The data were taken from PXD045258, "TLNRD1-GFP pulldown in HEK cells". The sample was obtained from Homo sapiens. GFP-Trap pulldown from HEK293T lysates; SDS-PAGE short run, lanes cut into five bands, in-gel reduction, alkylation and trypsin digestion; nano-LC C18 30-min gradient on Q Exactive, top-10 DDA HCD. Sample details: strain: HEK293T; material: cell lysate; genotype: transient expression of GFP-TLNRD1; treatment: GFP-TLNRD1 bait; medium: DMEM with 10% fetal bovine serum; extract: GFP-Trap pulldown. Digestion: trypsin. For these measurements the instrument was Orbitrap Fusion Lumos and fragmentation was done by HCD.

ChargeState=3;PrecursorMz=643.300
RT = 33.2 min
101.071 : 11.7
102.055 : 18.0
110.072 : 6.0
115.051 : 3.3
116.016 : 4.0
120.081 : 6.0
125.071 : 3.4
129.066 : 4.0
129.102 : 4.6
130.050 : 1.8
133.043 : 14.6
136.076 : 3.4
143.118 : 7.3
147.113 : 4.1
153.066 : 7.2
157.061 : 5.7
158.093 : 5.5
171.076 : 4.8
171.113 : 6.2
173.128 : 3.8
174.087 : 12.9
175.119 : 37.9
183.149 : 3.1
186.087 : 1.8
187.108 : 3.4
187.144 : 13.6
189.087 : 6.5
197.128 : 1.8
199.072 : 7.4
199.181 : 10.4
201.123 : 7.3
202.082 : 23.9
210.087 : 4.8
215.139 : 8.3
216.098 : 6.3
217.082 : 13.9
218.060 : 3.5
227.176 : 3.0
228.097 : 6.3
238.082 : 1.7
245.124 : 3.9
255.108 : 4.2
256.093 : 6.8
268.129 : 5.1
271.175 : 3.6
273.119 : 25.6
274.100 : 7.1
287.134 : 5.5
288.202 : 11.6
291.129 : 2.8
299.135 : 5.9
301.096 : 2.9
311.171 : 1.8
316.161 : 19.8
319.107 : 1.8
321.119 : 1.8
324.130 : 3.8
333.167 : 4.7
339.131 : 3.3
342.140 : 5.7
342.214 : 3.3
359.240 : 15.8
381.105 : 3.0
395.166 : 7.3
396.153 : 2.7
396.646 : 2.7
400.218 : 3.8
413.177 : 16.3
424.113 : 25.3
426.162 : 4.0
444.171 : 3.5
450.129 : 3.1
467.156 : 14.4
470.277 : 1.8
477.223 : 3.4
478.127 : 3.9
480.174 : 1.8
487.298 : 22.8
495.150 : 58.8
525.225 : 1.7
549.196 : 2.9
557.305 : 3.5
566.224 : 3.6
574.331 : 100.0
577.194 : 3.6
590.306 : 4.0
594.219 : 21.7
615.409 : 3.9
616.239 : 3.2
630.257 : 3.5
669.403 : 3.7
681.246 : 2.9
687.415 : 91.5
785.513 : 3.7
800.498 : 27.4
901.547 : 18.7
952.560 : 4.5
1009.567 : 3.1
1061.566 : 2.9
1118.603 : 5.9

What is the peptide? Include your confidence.
#1 NSAC[Trioxidation]AVSEGC[Carbamidomethyl]TLLSQALR (0.90)

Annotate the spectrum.
175.119 -> y1 | 288.202 -> y2 | 359.240 -> y3 | 487.298 -> y4 | 574.331 -> y5 | 687.415 -> y6 | 800.498 -> y7 | 901.547 -> y8 | 1118.603 -> y10 | 202.082 -> b2 | 273.119 -> b3 | 424.113 -> b4 | 495.150 -> b5 | 594.219 -> b6 | 681.246 -> b7 | 158.093 -> y1-17 | 271.175 -> y2-17 | 342.214 -> y3-17 | 470.277 -> y4-17 | 557.305 -> y5-17 | 669.403 -> y6-18 | 255.108 -> b3-18 | 256.093 -> b3-17 | 478.127 -> b5-17 | 577.194 -> b6-17 | 174.087 -> a2 | 245.124 -> a3 | 467.156 -> a5 | 566.224 -> a6 | 143.118 -> internal-AV-28 | 171.113 -> internal-AV | 173.128 -> internal-LS-28 | 187.108 -> internal-VS | 187.144 -> internal-TL-28 | 189.087 -> internal-SE-28 | 197.128 -> internal-TL-18 | 199.072 -> internal-SE-18 | 199.181 -> internal-LL-28 | 201.123 -> internal-LS | 215.139 -> internal-TL | 216.098 -> internal-SQ | 217.082 -> internal-SE | 218.060 -> internal-GC[Carbamidomethyl] | 227.176 -> internal-LL | 287.134 -> internal-SQA | 301.096 -> internal-GC[Carbamidomethyl]T-18 | 319.107 -> internal-GC[Carbamidomethyl]T | 381.105 -> internal-SAC[Trioxidation]A | 400.218 -> internal-LSQA | 101.071 -> imm(Q) | 102.055 -> imm(E) | 133.043 -> imm(C(cam))

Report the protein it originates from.
Talin rod domain-containing protein 1 (TLNRD1, Q9H1K6), residues 328 to 345.